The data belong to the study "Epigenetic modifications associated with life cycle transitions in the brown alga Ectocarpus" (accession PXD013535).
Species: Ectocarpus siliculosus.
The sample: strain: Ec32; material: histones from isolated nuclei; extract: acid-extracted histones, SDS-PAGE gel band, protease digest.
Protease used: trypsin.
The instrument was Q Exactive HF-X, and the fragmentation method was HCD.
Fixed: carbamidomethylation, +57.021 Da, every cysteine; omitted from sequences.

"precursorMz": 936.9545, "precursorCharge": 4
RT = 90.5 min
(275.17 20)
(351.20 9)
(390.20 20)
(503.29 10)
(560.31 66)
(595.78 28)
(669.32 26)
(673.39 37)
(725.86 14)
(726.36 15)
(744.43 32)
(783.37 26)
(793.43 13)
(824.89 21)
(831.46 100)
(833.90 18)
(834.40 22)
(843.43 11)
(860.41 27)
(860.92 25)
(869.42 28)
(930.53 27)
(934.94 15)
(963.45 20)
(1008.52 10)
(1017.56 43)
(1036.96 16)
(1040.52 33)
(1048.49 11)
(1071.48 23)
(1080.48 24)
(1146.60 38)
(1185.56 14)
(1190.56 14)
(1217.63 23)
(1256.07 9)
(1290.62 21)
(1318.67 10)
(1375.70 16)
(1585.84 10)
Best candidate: LGLM(ox)DHLHDAAFLDTAMGM(ox)SPLGTAESVSALGLDGAK (confidence 0.95)
Molecular formula: C160H258N42O55S3
Error: +1.2 ppm
Intensity explained: 87%
Cleavages seen: 24 of 36
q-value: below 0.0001
Protein: Mitochondrial Processing Peptidase beta subunit (MPP, D8LCM5)
Residues: 182-218
Organism: Ectocarpus siliculosus
Precursor neutral mass: 3743.789 Da
What each peak is: y3 275.17, y4 390.20, y5 503.29, y6 560.31, b11 2+ 595.78, b12 2+ 669.32, y7 673.39, b13 2+ 725.86, b13 2+ 13C 726.36, y8 744.43, b14 2+ 783.37, y17 2+ 793.43, b15-H2O 2+ 824.89, y9 831.46, b15 2+ 833.90, b15 2+ 13C 834.40, b16-H2O 2+ 860.41, b16 2+ 869.42, y10 930.53, b17 2+ 934.94, b18 2+ 963.45, y11 1017.56, b19 2+ 1036.96, b9 1048.49, b20-H2O 2+ 1071.48, b20 2+ 1080.48, y12 1146.60, b22 2+ 1185.56, b11 1190.56, y13 1217.63, y14 1318.67, y15 1375.70, y17 1585.84